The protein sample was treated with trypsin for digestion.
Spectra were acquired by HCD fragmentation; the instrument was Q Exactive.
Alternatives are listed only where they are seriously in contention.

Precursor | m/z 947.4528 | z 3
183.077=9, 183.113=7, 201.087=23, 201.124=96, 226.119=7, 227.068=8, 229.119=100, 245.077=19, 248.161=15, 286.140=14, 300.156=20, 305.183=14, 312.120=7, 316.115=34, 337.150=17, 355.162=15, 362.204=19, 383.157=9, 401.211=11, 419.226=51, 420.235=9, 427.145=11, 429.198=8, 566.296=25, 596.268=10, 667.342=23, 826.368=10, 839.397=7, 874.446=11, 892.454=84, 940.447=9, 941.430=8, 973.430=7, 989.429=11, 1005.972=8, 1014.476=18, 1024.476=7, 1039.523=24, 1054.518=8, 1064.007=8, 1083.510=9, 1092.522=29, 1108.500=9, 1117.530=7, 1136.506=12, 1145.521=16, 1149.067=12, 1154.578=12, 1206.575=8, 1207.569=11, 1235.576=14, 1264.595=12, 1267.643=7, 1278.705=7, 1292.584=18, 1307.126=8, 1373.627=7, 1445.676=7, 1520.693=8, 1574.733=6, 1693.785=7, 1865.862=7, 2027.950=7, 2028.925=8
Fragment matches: 183.08 (internal EA-H2O) | 201.09 (internal EA) | 201.12 (a2) | 227.07 (internal ED-H2O) | 229.12 (b2) | 245.08 (internal ED) | 248.16 (y2) | 286.14 (internal DLG) | 300.16 (b3) | 305.18 (y3) | 316.12 (internal AED) | 362.20 (y4) | 401.21 (y5-H2O) | 419.23 (y5) | 429.20 (b4) | 566.30 (y6) | 667.34 (y7) | 941.43 (precursor-H2O+++) | 1005.97 (y18-NH3++) | 1014.48 (y18++) | 1064.01 (y19++) | 1083.51 (y20-H2O++) | 1092.52 (y20++) | 1149.07 (y21++) | 1206.58 (y22++) | 2027.95 (y18)
Sequences that fit:
  VEAEDLGVYFC[Carbamidomethyl]SQSTH[Carbamidomethyl]VPPTFGGGTK (50%)
  other (50%)